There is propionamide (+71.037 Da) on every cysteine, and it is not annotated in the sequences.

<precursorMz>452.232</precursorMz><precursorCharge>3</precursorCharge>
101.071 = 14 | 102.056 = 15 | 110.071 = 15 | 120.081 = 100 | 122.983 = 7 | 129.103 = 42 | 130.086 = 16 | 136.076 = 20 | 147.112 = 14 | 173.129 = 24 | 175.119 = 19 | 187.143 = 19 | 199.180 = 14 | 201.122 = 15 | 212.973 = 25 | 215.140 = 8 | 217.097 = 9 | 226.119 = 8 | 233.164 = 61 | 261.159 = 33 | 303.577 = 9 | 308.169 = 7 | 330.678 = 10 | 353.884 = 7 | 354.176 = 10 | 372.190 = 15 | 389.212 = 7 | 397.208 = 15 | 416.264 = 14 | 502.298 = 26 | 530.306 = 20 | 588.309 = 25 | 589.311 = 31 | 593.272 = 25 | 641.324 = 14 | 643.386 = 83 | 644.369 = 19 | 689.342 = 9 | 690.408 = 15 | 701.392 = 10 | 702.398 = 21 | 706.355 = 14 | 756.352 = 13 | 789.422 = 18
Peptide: KWYDLM(ox)IQNK
Certainty: near certain
Other possibilities: none close
Modified residues: oxidation on M6
Elemental formula: C62H95N15O17S
Calculated monoisotopic mass: 1353.6751 Da
Bond coverage: 6 of 9
From protein: Succinate-semialdehyde dehydrogenase (ALDH5A1, A0AAA9TXM1)
Residues: 117-126
Taxon: Bos taurus
Precursor neutral mass: 1353.674 Da
Peak annotations: 101.071 immonium Q, 129.103 y1-H2O, 130.086 y1-NH3, 136.076 immonium Y, 147.112 y1, 261.159 y2, 372.190 y3-NH3, 389.212 y3, 502.298 y4, 593.272 b4, 706.355 b5

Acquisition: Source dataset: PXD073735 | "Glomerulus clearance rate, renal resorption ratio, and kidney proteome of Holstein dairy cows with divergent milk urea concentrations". Source organism: Bos taurus. Proteolysis was carried out with trypsin. What were the spectra measured on? Q Exactive HF.